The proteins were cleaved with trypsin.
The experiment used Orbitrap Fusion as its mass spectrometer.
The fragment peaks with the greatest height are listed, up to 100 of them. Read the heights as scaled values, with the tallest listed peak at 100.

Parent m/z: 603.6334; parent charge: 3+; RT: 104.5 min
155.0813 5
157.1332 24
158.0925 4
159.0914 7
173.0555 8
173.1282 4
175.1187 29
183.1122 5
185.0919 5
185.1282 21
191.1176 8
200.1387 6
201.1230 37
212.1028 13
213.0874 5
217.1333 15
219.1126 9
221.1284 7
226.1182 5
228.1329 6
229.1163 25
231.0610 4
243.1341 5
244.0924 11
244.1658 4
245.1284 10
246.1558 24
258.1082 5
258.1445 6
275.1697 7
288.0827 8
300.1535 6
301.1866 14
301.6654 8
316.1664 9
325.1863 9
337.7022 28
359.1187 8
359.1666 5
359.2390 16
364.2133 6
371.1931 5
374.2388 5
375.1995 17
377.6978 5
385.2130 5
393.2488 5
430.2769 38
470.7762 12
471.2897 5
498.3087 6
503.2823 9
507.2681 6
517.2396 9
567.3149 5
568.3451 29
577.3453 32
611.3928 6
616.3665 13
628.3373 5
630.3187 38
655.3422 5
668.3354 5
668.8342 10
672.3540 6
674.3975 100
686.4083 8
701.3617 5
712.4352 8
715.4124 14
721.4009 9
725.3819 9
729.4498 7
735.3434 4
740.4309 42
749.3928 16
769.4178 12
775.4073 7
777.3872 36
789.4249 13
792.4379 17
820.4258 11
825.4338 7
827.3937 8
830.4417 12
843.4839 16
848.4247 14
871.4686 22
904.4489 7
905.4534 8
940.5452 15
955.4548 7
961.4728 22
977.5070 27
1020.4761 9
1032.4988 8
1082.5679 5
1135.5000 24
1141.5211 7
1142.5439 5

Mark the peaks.
175.1187 -> y(1) +R, 246.1558 -> y(2) +A, 359.2390 -> y(3) +I, 430.2769 -> y(4) +A, 577.3453 -> y(5) +F, 674.3975 -> y(6) +P, 337.7022 -> y(6)^2, 789.4249 -> y(7) +D, 904.4489 -> y(8) +D, 961.4728 -> y(9) +G, 359.1666 -> b(3) +SDR, 517.2396 -> b(5) +TG, 630.3187 -> b(6) +I, 777.3872 -> b(7) +F, 848.4247 -> b(8) +A, 905.4534 -> b(9) +G, 1020.4761 -> b(10) +D, 1135.5000 -> b(11) +D, 158.0925 -> y(1)-NH3, 749.3928 -> a(7), 820.4258 -> a(8), 244.0924 -> internal AGD, 288.0827 -> internal GDD, 316.1664 -> internal PFA, 359.1187 -> internal AGDD

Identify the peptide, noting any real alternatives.
SDRTGIFAGDDPFAIAR
How sure: almost certain
Probable co-eluting peptide: IREVLEMPNLIEVQK [z=3] - 275.1697 -> y(2), 374.2388 -> y(3), 503.2823 -> y(4), 616.3665 -> y(5), 729.4498 -> y(6), 740.4309 -> b(6), 871.4686 -> b(7), 940.5452 -> y(8), 1082.5679 -> b(9)